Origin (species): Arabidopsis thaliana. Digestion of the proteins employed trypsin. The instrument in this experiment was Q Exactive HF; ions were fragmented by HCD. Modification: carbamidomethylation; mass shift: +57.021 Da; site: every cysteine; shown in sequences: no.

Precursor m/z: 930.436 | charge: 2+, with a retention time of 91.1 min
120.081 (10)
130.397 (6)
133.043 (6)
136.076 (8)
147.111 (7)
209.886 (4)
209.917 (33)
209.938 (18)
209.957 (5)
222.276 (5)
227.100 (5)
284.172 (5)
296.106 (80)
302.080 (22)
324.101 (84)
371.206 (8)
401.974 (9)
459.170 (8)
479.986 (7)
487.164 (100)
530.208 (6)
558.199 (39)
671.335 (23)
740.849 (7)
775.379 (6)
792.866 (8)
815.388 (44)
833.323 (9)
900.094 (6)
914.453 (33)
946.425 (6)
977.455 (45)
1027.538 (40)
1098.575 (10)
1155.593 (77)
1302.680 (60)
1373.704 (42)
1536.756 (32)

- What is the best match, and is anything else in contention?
  CYYAFGALVSEDLSHK 99%

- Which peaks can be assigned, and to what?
  487.164 = b3; 324.101 = b2; 296.106 = a2; 1155.593 = y11; 1302.680 = y12; 815.388 = y7; 1373.704 = y13; 1027.538 = y9; 558.199 = b4; 914.453 = y8; 1536.756 = y14; 120.081 = imm(F); 1098.575 = y10; 833.323 = b7; 136.076 = imm(Y); 371.206 = y3; 459.170 = a3; 147.111 = y1; 133.043 = a1; 530.208 = a4; 946.425 = b8; 284.172 = y2

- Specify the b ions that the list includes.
  b2, b3, b4, b7 and b8.